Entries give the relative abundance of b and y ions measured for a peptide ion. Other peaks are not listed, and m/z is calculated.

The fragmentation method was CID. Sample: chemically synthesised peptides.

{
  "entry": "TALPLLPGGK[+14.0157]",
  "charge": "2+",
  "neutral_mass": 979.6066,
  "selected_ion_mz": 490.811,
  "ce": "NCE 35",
  "peak_mz": [173.0921,286.1761,348.2262,372.2242,404.7682,485.3082,598.3923,609.3970,695.4450,808.5291],
  "i": [15,35,55,6,50,2,2,4,100,6],
  "label": ["b2","b3","y7++","y4","y8++","y5","y6","b6","y7","y8"]
}

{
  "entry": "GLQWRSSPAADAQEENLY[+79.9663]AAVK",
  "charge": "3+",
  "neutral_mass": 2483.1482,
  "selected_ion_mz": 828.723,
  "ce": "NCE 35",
  "peak_mz": [246.1812,299.1714,317.2183,372.6882,388.2554,408.2116,429.7097,456.7379,485.2507,492.2565,494.2310,527.7751,558.7523,585.2885,620.8071,622.7816,631.2851,641.3518,658.3001,684.8364,715.8136,728.3839,744.3691,749.3577,751.3322,786.8507,813.8790,815.4158,835.3771,858.4121,870.9005,878.8931,912.4686,922.4091,927.4424,983.5057,987.4547,1000.4597,1048.9573,1054.5428,1084.4758,1093.4994,1116.4973,1119.9944,1157.5286,1169.5698,1214.0707,1240.6069,1244.5559,1315.5930,1368.6655,1430.6199,1497.7081,1501.6570],
  "i": [4,3,7,2,28,1,1,4,10,6,4,18,11,20,36,19,100,35,33,47,25,18,40,61,18,7,24,59,4,86,30,6,3,11,71,32,61,12,10,46,30,21,57,19,3,92,1,33,5,8,12,8,1,2],
  "label": ["y2","b3","y3","y6++","y4","b7++","y7++","b8++","b4","b9++","y8++","b10++","y9++","b11++","b12++","y10++","y5","b5","y11++","b13++","y12++","b6","y6","b14++","y13++","y14++","b15++","b7","y15++","y7","b16++","y16++","b8","y17++","b17++","b9","y8","y18++","b18++","b10","b19++","y19++","y9","b20++","y20++","b11","y21++","b12","y10","y11","b13","y12","b14","y13"]
}

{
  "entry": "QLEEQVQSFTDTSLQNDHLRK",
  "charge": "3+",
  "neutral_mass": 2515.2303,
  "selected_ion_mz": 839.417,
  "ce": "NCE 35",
  "peak_mz": [277.1821,371.1925,416.2980,455.7463,500.2351,512.2883,553.3569,555.8044,606.3282,628.2937,663.8417,668.3839,714.3655,727.3621,782.4268,787.8997,831.4157,855.4207,895.4450,910.4854,942.4527,944.9792,1009.0085,1023.5694,1050.9771,1073.5298,1089.5211,1107.5190,1110.6014,1138.0511,1185.5697,1194.5931,1211.6492,1305.5957],
  "i": [6,2,2,2,3,2,19,3,26,3,6,3,15,3,8,12,19,1,100,4,1,79,45,4,1,46,1,2,3,71,4,6,4,2],
  "label": ["y4++","b3","y3","y7++","b4","y8++","y4","y9++","y10++","b5","y11++","y5","y12++","b6","y6","y13++","y14++","b7","y15++","y7","b8","y16++","y17++","y8","b18++","y18++","b9","b19++","y9","y19++","b20++","y20++","y10","b11"]
}

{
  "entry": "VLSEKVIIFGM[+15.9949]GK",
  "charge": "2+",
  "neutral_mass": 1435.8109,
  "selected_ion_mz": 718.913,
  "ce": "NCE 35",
  "peak_mz": [204.1343,213.1598,300.1918,351.1697,408.1911,429.2344,504.7992,543.8315,555.2595,557.3293,569.3204,612.8365,617.3492,645.8599,656.3978,668.3436,669.3785,769.4818,781.4277,880.4961,882.5659,1008.5911,1029.6343,1086.6558,1137.6337,1224.6656,1233.6912,1290.7126],
  "i": [1,4,4,4,28,10,10,2,56,28,8,100,2,2,53,64,49,49,97,86,47,30,28,5,8,31,7,5],
  "label": ["y2","b2","b3","y3","y4","b4","y9++","b10++","y5","b5","y10++","y11++","b11++","b12++","b6","y6","y12++","b7","y7","y8","b8","y9","b9","b10","y10","y11","b11","b12"]
}

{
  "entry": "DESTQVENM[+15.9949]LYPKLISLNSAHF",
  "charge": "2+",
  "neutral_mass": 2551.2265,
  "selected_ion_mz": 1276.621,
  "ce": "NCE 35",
  "peak_mz": [461.2143,561.2151,575.2573,660.2835,688.3413,775.3734,776.3534,789.3261,882.4611,888.4574,889.4375,903.3690,946.9824,996.5166,1001.5414,1046.5170,1050.4044,1060.5459,1111.0697,1129.6365,1154.5857,1163.4885,1194.0811,1219.1071,1226.6892,1326.5519,1389.7526,1502.8365,1649.8719,1664.7836,1763.9149,1777.8677,1892.9575,1977.9838,1992.0259],
  "i": [2,1,5,3,3,20,4,2,3,8,2,1,3,5,10,1,4,2,5,4,10,7,25,18,100,9,26,8,4,4,8,10,7,2,1],
  "label": ["y4","b5","y5","b6","y6","y7","b13++","b7","y15++","y8","b15++","b8","y16++","y17++","y9","b18++","b9","y18++","y19++","y10","y20++","b10","b21++","y21++","y11","b11","y12","y13","y14","b14","y15","b15","y16","b17","y17"]
}

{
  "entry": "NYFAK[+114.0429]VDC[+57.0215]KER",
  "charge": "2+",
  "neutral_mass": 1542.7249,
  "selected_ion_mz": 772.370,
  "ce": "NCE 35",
  "peak_mz": [278.1135,304.1616,425.1819,432.2565,496.2191,524.7639,556.7451,560.2824,592.2872,620.7926,633.8166,685.3139,707.3141,715.3483,738.3569,806.3825,837.4254,952.4523,1048.5204,1112.4829,1119.5575,1240.5779,1266.6260,1369.6205],
  "i": [8,5,29,6,7,12,2,34,65,2,100,2,66,52,17,57,10,19,35,2,40,1,19,8],
  "label": ["b2","y2","b3","y3","b4","y7++","b8++","y8++","y4","b9++","y9++","b10++","y5","y10++","b5","y6","b6","b7","y7","b8","y8","b9","y9","b10"]
}

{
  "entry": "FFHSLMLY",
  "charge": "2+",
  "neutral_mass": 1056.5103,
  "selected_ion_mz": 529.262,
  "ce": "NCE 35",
  "peak_mz": [182.0812,295.1441,382.1940,426.2057,432.2030,438.7255,519.2350,626.3218,632.3191,763.3596,876.4437],
  "i": [40,24,1,4,4,21,3,1,7,40,100],
  "label": ["y1","b2","y6++","y3","b3","b7++","b4","y5","b5","b6","b7"]
}

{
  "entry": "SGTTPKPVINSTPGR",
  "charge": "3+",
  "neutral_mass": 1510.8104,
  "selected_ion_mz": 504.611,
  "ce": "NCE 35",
  "peak_mz": [316.1616,372.7036,441.2582,517.2729,541.7957,583.3380,592.3195,631.3158,633.8619,684.3857,768.4250,881.5091,995.5520],
  "i": [5,5,7,28,20,100,16,25,18,2,20,16,2],
  "label": ["y6++","y7++","b9++","y5","b11++","y11++","b12++","y6","y12++","y13++","b8","b9","b10"]
}

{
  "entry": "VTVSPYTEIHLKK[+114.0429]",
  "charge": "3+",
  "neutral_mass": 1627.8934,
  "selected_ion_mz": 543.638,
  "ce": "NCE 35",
  "peak_mz": [201.1234,261.1557,300.1918,376.7425,387.2238,502.3347,573.3193,621.8457,639.3937,665.3617,684.8797,714.8959,765.4197],
  "i": [12,2,1,2,4,2,1,28,1,47,4,100,23],
  "label": ["b2","y1","b3","y5++","b4","y3","y8++","y9++","y4","y10++","b12++","y11++","y12++"]
}

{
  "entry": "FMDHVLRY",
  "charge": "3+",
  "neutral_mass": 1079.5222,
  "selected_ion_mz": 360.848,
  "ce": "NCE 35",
  "peak_mz": [182.0812,266.1046,275.6710,279.1162,315.6389,338.1823,344.2005,394.1431,401.7140,450.2314,451.2664,467.2342,531.2020,550.3348],
  "i": [3,4,7,5,4,5,14,2,69,2,14,100,6,6],
  "label": ["y1","b4++","y4++","b2","b5++","y2","y5++","b3","y6++","b7++","y3","y7++","b4","y4"]
}

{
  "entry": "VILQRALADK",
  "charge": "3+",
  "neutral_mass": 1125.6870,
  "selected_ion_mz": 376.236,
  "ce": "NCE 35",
  "peak_mz": [213.1598,305.7054,397.7660,401.2325,457.7745,514.3166],
  "i": [17,1,1,4,100,15],
  "label": ["b2","b5++","b7++","y7++","y8++","y9++"]
}